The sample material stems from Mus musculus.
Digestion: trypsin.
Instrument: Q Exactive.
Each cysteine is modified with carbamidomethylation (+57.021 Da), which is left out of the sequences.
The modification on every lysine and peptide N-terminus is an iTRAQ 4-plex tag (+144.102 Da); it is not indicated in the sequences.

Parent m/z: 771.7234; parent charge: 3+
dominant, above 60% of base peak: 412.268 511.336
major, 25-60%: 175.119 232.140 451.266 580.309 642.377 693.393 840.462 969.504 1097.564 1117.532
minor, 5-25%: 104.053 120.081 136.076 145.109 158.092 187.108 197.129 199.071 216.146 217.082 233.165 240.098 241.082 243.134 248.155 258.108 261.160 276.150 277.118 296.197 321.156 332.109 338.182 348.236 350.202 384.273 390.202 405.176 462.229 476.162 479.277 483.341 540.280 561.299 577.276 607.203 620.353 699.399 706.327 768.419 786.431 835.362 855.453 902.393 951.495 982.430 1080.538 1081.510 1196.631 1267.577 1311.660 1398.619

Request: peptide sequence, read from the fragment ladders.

The precursor m/z of 771.7234 at charge 3+ translates to a neutral mass of 2312.148 Da.

The y series is read from the C-terminus and starts from water plus a proton (19.018):
y1 175.119: +156.101 = R
y2 338.182: +163.063 = Y
y3 451.266: +113.084 = L/I
y4 580.309: +129.043 = E
y5 693.393: +113.084 = L/I
y6 840.462: +147.069 = F
y7 969.504: +129.042 = E
y8 1097.564: +128.060 = Q
y9 1196.631: +99.067 = V
y10 1311.660: +115.029 = D
Delta (MH+ - last y): 1001.50 = unidentified residues

Starting from a proton (1.007), the b series reads from the N-terminus:
b1 216.146: +215.139 = A with the terminal +144.10
b3 412.268: +196.122 = perhaps P + V (order unknown)
b4 511.336: +99.068 = V
b5 642.377: +131.041 = M
b6 699.399: +57.022 = G
b7 786.431: +87.032 = S
b ion 1117.532: +331.101 = unidentified residues

From b 786.431, y 1311.660 and the neutral mass: 216.07 = perhaps D + T, or E + S (order unknown)

The steps fix A[gap 196.122]VMGS[gap 216.07]DVQEFLELYR, where a mass stands for residues that they leave open. L stands for leucine or isoleucine, which have the same mass.

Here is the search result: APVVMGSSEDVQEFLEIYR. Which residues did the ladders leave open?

196.122: PV, 196.121 by calculation
216.07: SE, 216.075 by calculation
Whole peptide: calculated 2312.148 Da, measured 2312.148.

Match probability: 99%
Fragment assignments: 175.119 = y(1)+, 338.182 = y(2)+, 451.266 = y(3)+, 580.309 = y(4)+, 693.393 = y(5)+, 840.462 = y(6)+, 969.504 = y(7)+, 1097.564 = y(8)+, 1196.631 = y(9)+, 1311.660 = y(10)+, 216.146 = b(1)+, 412.268 = b(3)+, 511.336 = b(4)+, 642.377 = b(5)+, 699.399 = b(6)+, 786.431 = b(7)+, 1117.532 = b(10)+, 158.092 = y(1)-NH3+, 321.156 = y(2)-NH3+, 951.495 = y(7)-H2O+, 1080.538 = y(8)-NH3+, 540.280 = y(8)-H2O++, 768.419 = b(7)-H2O+, 855.453 = b(8)-H2O+, 384.273 = a(3)+, 483.341 = a(4)+, 197.129 = internal PV, 199.071 = internal SE-H2O, 217.082 = internal SE, 233.165 = internal FL-CO, 240.098 = internal QE-H2O, 243.134 = internal LE, 258.108 = internal QE, 261.160 = internal FL, 277.118 = internal EF, 296.197 = internal PVV, 332.109 = internal SED, 390.202 = internal EFL, 405.176 = internal QEF, 104.053 = imm M, 120.081 = imm F, 136.076 = imm Y, 145.109 = intact tag